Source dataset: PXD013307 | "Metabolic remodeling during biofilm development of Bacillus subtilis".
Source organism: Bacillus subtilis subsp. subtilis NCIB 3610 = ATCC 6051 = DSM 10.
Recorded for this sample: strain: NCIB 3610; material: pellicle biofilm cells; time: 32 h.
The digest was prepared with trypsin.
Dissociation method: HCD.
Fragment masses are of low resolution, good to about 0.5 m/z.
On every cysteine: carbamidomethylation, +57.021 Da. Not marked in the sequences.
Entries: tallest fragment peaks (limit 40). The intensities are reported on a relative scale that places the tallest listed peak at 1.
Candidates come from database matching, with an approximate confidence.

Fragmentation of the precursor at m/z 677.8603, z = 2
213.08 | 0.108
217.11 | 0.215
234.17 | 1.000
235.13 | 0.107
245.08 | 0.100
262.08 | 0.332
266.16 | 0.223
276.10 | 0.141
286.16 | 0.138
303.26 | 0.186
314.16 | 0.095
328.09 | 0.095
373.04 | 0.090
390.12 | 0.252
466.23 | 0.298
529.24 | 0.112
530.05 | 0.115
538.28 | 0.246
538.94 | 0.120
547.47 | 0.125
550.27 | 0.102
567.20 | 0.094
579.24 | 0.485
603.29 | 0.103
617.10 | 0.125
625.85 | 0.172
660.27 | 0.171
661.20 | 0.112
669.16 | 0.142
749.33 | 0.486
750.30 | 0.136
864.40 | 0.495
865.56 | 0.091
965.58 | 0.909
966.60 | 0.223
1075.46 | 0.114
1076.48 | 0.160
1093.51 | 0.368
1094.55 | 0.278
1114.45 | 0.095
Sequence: NFQTDAVLYKR
Probability: 0.99
Formula: C61H95N17O18 | Mass error: +1.4 ppm | Cleavages seen: 7 of 10 | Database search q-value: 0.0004 | Stretches of unproven order: N1-F2, A6-V7, K10-R11
Fragment ions:
- 234.17: a2
- 965.58: y8
- 864.40: y7
- 749.33: y6
- 579.24: y4
- 1093.51: y9
- 262.08: b2
- 466.23: y3
- 1094.55: y9 M+1
- 390.12: b3
- 966.60: y8 M+1
- 303.26: y2
- 1076.48: y9-NH3
- 286.16: y2-NH3
- 750.30: y6 M+1
- 547.47: y9^2+
- 245.08: b2-NH3
- 865.56: y7 M+1
- 373.04: b3-NH3